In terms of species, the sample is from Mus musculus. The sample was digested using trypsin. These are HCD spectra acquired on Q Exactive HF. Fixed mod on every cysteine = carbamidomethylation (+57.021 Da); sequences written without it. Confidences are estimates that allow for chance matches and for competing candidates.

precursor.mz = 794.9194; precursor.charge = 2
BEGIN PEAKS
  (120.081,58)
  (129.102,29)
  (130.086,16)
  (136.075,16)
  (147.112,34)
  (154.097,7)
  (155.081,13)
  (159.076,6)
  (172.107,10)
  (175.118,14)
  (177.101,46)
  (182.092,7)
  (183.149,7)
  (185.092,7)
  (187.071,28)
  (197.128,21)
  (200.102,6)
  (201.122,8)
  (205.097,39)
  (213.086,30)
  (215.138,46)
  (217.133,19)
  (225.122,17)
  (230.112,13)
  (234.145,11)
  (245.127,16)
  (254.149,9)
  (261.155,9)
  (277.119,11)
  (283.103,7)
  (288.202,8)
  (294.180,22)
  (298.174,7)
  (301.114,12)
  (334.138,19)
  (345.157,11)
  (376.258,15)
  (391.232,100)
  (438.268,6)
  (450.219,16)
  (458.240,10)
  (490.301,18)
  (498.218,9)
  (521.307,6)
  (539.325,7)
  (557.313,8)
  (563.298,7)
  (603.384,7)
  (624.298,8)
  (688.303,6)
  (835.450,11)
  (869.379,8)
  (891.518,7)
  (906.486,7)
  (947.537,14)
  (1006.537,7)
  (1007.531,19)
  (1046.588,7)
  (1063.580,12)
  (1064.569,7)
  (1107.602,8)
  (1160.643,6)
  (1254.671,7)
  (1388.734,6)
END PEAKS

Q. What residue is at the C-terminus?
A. Lysine, written K.

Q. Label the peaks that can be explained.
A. 120.08 is imm F | 129.10 is y1-H2O | 130.09 is y1-NH3 | 147.11 is y1 | 215.14 is a2 | 225.12 is b2-H2O | 283.10 is GEN-H2O internal | 294.18 is y2 | 301.11 is GEN internal | 345.16 is VNM internal | 391.23 is y3 | 458.24 is NMVL internal | 490.30 is y4 | 603.38 is y5 | 624.30 is b6-H2O | 869.38 is b8-H2O | 947.54 is y8 | 1160.64 is y10

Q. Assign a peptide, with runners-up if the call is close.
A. ELGENVNMVLVPFK (0.99)
Likely co-fragmented peptide: GFEFVTASALISESK, 2+, precursor 793.40. Ions: 205.10 is b2 | 234.15 is y2 | 334.14 is b3 | 450.22 is y4 | 563.30 is y5 | 1006.54 is y10